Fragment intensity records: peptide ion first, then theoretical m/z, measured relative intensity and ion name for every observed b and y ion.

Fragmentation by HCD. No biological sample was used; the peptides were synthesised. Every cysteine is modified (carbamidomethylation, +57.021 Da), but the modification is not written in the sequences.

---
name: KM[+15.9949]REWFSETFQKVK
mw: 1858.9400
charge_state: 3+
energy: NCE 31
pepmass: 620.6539
data:
  147.113: 999  # y1+
  246.181: 437  # y2+
  374.184: 125  # b5++
  374.276: 250  # y3+
  375.729: 146  # y6++
  440.250: 104  # y7++
  447.718: 416  # b6++
  483.766: 125  # y8++
  491.234: 125  # b7++
  502.335: 146  # y4+
  555.755: 229  # b8++
  561.281: 146  # b4+
  606.279: 187  # b9++
  649.403: 312  # y5+
  679.814: 187  # b10++
  743.843: 333  # b11++
  750.451: 479  # y6+
  807.890: 208  # b12++
  857.424: 312  # b13++
  866.430: 208  # y13++
  879.493: 271  # y7+
  966.525: 562  # y8+

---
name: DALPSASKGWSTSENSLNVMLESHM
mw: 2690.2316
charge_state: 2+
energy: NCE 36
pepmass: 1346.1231
data:
  187.071: 270  # b2+
  287.117: 999  # y2+
  300.155: 290  # b3+
  374.149: 839  # y3+
  397.208: 90  # b4+
  484.240: 30  # b5+
  503.192: 430  # y4+
  555.277: 100  # b6+
  616.276: 470  # y5+
  642.309: 60  # b7+
  747.316: 589  # y6+
  766.355: 20  # b15++
  770.404: 30  # b8+
  827.426: 240  # b9+
  846.385: 180  # y7+
  923.434: 30  # b18++
  960.428: 250  # y8+
  961.425: 80  # y17++
  972.969: 70  # b19++
  1013.505: 130  # b10+
  1025.472: 70  # y18++
  1068.988: 40  # y19++
  1073.512: 70  # y9+
  1100.537: 60  # b11+
  1104.507: 30  # y20++
  1160.544: 90  # y10+
  1196.549: 320  # y22++
  1201.585: 30  # b12+
  1274.587: 70  # y11+
  1288.617: 30  # b13+
  1490.661: 50  # y13+
  1591.709: 20  # y14+

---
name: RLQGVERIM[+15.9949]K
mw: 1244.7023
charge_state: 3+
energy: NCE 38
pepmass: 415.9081
data:
  147.113: 140  # y1+
  199.629: 120  # b3++
  228.140: 30  # b4++
  270.192: 539  # b2+
  294.148: 40  # y2+
  398.251: 260  # b3+
  420.246: 999  # b7++
  455.272: 869  # b4+
  476.788: 150  # b8++
  550.306: 30  # b9++
  554.341: 170  # b5+
  563.333: 30  # y4+
  683.383: 240  # b6+
  692.376: 100  # y5+
  839.485: 10  # b7+
  848.466: 30  # y7+

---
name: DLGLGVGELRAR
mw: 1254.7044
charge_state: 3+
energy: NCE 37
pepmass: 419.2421
data:
  175.119: 260  # y1+
  229.118: 330  # b2+
  246.156: 100  # y2+
  258.174: 270  # y4++
  286.140: 170  # b3+
  322.696: 20  # y5++
  351.206: 140  # y6++
  400.741: 130  # y7++
  402.257: 30  # y3+
  429.251: 759  # y8++
  456.245: 40  # b5+
  485.793: 210  # y9++
  505.785: 30  # b10++
  514.304: 999  # y10++
  612.335: 30  # b7+
  644.384: 40  # y5+
  701.405: 280  # y6+
  800.474: 30  # y7+
  857.495: 100  # y8+

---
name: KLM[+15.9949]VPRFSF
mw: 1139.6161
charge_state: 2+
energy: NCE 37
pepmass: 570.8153
data:
  166.086: 83  # y1+
  242.186: 111  # b2+
  253.118: 56  # y2+
  327.174: 14  # y5++
  371.226: 69  # b6++
  389.222: 56  # b3+
  488.290: 69  # b4+
  556.288: 42  # y4+
  653.341: 999  # y5+
  752.409: 583  # y6+
  899.444: 583  # y7+
  1012.528: 361  # y8+

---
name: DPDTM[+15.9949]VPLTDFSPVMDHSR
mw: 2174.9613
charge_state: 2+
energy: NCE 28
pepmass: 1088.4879
data:
  399.210: 200  # y3+
  576.197: 500  # b5+
  675.265: 899  # b6+
  751.359: 200  # y13++
  841.398: 300  # y7+
  924.935: 200  # y16++
  928.431: 200  # y8+
  1030.974: 999  # y18++
  1075.499: 200  # y9+
  1190.526: 200  # y10+
  1501.710: 899  # y13+

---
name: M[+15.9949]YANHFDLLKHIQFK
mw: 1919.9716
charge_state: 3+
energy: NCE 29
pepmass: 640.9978
data:
  147.113: 214  # y1+
  294.181: 250  # y2+
  311.106: 250  # b2+
  336.695: 250  # y5++
  382.143: 143  # b3+
  400.742: 178  # y6++
  422.240: 143  # y3+
  448.174: 71  # b7++
  457.285: 71  # y7++
  513.827: 214  # y8++
  535.324: 214  # y4+
  633.245: 36  # b5+
  644.874: 178  # y10++
  672.383: 606  # y5+
  713.404: 357  # y11++
  750.377: 36  # b12++
  770.425: 357  # y12++
  800.478: 250  # y6+
  805.944: 999  # y13++
  814.406: 107  # b13++
  887.475: 321  # y14++
  895.340: 250  # b7+
  1008.424: 143  # b8+
  1121.508: 143  # b9+
  1141.673: 36  # y9+
  1288.741: 36  # y10+

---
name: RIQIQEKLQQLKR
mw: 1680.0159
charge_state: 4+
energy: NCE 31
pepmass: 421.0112
data:
  175.119: 240  # y1+
  199.629: 100  # b3++
  270.192: 310  # b2+
  303.214: 140  # y2+
  305.203: 20  # y7+++
  336.711: 30  # y5++
  379.896: 20  # b9+++
  390.903: 10  # y9+++
  393.253: 150  # y6++
  398.251: 999  # b3+
  416.298: 160  # y3+
  428.598: 20  # y10+++
  457.301: 210  # y7++
  471.284: 10  # y11+++
  505.311: 40  # b8++
  508.979: 20  # y12+++
  511.335: 280  # b4+
  521.822: 300  # y8++
  544.357: 140  # y4+
  569.341: 110  # b9++
  585.851: 120  # y9++
  633.370: 10  # b10++
  639.394: 60  # b5+
  642.393: 60  # y10++
  672.415: 170  # y5+
  768.436: 60  # b6+
  785.499: 150  # y6+
  913.594: 20  # y7+
  1042.637: 10  # y8+

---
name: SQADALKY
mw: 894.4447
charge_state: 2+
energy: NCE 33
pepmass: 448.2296
data:
  182.081: 370  # y1+
  216.098: 999  # b2+
  287.135: 110  # b3+
  305.166: 20  # y5++
  310.176: 939  # y2+
  402.162: 40  # b4+
  423.260: 160  # y3+
  473.199: 40  # b5+
  494.297: 210  # y4+
  586.283: 20  # b6+
  609.324: 220  # y5+
  680.361: 549  # y6+

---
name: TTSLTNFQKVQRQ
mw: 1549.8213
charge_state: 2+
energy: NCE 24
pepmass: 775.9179
data:
  147.076: 93  # y1+
  203.103: 139  # b2+
  290.135: 93  # b3+
  303.178: 302  # y2+
  403.219: 70  # b4+
  431.236: 441  # y3+
  504.266: 116  # b5+
  524.288: 116  # y8++
  530.305: 441  # y4+
  574.812: 279  # y9++
  631.354: 256  # y10++
  658.399: 395  # y5+
  674.870: 999  # y11++
  702.883: 883  # b12++
  725.394: 163  # y12++
  765.378: 116  # b7+
  786.458: 395  # y6+
  893.436: 93  # b8+
  933.526: 325  # y7+
  1047.569: 488  # y8+
  1120.600: 256  # b10+
  1148.617: 534  # y9+
  1248.658: 163  # b11+
  1261.701: 70  # y10+
  1348.733: 186  # y11+

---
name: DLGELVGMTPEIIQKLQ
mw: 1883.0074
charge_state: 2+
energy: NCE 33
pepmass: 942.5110
data:
  147.076: 170  # y1+
  229.118: 420  # b2+
  260.160: 160  # y2+
  286.140: 420  # b3+
  388.255: 539  # y3+
  415.182: 999  # b4+
  484.792: 30  # y8++
  516.314: 420  # y4+
  528.266: 519  # b5+
  535.316: 20  # y9++
  627.335: 170  # b6+
  629.398: 280  # y5+
  684.356: 110  # b7+
  742.482: 70  # y6+
  815.397: 50  # b8+
  871.525: 20  # y7+
  916.444: 60  # b9+
  968.578: 420  # y8+
  1069.625: 170  # y9+
  1200.666: 50  # y10+
  1257.687: 350  # y11+
  1356.755: 80  # y12+

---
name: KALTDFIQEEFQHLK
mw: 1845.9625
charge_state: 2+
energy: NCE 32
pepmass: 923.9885
data:
  147.113: 298  # y1+
  200.139: 268  # b2+
  260.197: 328  # y2+
  313.223: 581  # b3+
  397.256: 999  # y3+
  414.271: 298  # b4+
  525.314: 209  # y4+
  529.298: 746  # b5+
  672.383: 447  # y5+
  676.366: 433  # b6+
  789.451: 492  # b7+
  794.394: 746  # b13++
  801.425: 581  # y6+
  850.936: 686  # b14++
  859.941: 418  # y14++
  917.509: 268  # b8+
  930.468: 716  # y7+
  1046.552: 194  # b9+
  1058.526: 701  # y8+
  1171.611: 895  # y9+
  1175.594: 224  # b10+
  1318.679: 909  # y10+
  1322.663: 224  # b11+
  1433.706: 925  # y11+
  1450.721: 820  # b12+
  1534.754: 999  # y12+
  1718.875: 254  # y14+

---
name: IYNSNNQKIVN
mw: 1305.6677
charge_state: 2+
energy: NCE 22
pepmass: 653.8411
data:
  133.061: 500  # y1+
  232.129: 725  # y2+
  277.155: 380  # b2+
  345.213: 59  # y3+
  391.198: 166  # b3+
  473.308: 95  # y4+
  478.230: 48  # b4+
  481.738: 250  # b8++
  515.767: 238  # y9++
  538.280: 999  # b9++
  587.814: 999  # b10++
  592.273: 48  # b5+
  597.299: 166  # y10++
  601.367: 59  # y5+
  706.315: 36  # b6+
  715.410: 95  # y6+
  829.453: 95  # y7+
  834.374: 95  # b7+
  916.485: 166  # y8+
  962.469: 214  # b8+
  1030.528: 380  # y9+
  1075.553: 725  # b9+
  1174.621: 297  # b10+
  1193.591: 48  # y10+

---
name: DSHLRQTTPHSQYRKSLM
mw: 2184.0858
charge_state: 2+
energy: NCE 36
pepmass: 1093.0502
data:
  340.125: 182  # b3+
  453.209: 61  # b4+
  478.269: 50  # y4+
  609.310: 81  # b5+
  630.808: 20  # b11++
  634.370: 20  # y5+
  797.434: 20  # y6+
  854.419: 111  # b14++
  866.949: 61  # y14++
  918.467: 61  # b15++
  923.491: 40  # y15++
  925.492: 20  # y7+
  939.464: 91  # b8+
  961.983: 30  # b16++
  992.021: 61  # y16++
  1018.525: 101  # b17++
  1035.537: 999  # y17++
  1036.517: 353  # b9+
  1246.636: 71  # y10+